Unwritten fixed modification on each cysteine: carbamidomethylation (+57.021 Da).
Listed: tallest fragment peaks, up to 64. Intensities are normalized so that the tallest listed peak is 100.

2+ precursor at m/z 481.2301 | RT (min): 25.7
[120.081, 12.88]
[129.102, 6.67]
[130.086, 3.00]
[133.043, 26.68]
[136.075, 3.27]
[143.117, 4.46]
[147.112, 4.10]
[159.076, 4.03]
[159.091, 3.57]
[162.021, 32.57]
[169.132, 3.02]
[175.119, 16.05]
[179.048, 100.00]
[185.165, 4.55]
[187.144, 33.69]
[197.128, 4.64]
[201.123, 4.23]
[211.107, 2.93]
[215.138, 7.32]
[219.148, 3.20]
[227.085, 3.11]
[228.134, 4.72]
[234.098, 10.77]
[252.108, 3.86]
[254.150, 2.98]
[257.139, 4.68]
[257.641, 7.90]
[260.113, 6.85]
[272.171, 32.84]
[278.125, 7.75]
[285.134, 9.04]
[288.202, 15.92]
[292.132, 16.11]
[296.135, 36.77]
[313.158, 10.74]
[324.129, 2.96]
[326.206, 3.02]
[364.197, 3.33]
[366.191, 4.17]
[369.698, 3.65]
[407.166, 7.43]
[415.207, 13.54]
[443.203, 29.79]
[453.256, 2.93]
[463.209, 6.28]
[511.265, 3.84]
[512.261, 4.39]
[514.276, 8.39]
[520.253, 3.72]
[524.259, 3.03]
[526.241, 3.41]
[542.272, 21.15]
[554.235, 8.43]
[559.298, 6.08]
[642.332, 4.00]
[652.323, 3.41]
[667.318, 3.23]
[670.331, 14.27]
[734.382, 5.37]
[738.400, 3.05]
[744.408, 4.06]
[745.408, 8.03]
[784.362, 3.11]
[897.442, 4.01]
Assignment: GTHFVQLC
Confidence in the match: 0.99
Mods: only the fixed ones
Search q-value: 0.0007
Protein match: Methylcrotonoyl-CoA carboxylase beta chain, mitochondrial (MCCC2, Q9HCC0)
Location: 384-391
Organism: Homo sapiens
Precursor neutral mass: 960.446 Da
Stretches of unproven order: G1-T2
Fragment ions:
179.048 → y1
292.132 → y2
159.076 → b2
296.135 → b3
443.203 → b4
542.272 → b5
670.331 → b6
278.125 → b3-H2O
524.259 → b5-H2O
652.323 → b6-H2O
415.207 → a4
514.276 → a5
642.332 → a6
512.261 → internal-HFVQ
120.081 → immonium F
133.043 → immonium C(cam)

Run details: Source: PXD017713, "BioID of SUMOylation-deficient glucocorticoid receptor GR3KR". Sample organism: Homo sapiens. Recorded for this sample: strain: Flp-In 293 T-REx; material: cells; genotype: BirA*-GR3KR SUMOylation-deficient glucocorticoid receptor (K277,293,703R), tetracycline-inducible; treatment: dexamethasone; time: 6 h; extract: Strep-Tactin biotin pull-down. The enzyme used for digestion was trypsin. Instrument: LTQ Orbitrap Elite, HCD.